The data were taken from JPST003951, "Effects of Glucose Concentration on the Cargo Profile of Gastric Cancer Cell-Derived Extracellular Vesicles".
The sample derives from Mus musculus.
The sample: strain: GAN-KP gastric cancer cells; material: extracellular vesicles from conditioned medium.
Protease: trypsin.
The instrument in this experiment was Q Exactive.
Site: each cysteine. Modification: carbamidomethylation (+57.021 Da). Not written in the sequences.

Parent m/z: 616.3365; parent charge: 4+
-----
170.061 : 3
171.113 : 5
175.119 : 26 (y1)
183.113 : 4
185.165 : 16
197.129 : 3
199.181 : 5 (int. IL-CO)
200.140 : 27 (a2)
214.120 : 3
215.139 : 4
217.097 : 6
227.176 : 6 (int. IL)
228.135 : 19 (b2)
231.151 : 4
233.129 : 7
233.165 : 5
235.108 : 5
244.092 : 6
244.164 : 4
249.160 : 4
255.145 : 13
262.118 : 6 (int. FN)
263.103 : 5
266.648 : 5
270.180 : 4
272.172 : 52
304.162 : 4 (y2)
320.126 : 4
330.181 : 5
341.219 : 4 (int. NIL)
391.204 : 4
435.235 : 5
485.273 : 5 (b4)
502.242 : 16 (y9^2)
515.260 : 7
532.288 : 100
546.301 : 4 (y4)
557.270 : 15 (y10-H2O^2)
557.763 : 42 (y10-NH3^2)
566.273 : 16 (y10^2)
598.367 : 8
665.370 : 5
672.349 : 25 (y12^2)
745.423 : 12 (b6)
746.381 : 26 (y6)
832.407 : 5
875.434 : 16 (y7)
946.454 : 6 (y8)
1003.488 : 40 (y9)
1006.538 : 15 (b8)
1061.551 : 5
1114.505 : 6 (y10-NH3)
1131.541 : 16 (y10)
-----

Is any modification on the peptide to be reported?
The answer is no.

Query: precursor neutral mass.
The neutral mass is 2461.317 Da, from (m/z − 1.00728) × 4.

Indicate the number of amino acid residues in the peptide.
It has 21 residues.

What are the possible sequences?
NLKEIFFNILVQGAEEANKER (99%)

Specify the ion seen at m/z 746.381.
For m/z 746.381, the assignment is y6: the last 6 residues (EANKER), charge 1+.

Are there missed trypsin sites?
2, namely after K3 and K19.

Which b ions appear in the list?
b2, b4, b6 and b8.

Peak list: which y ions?
y1, y2, y4, y6, y7, y8, y9, y10 and y12.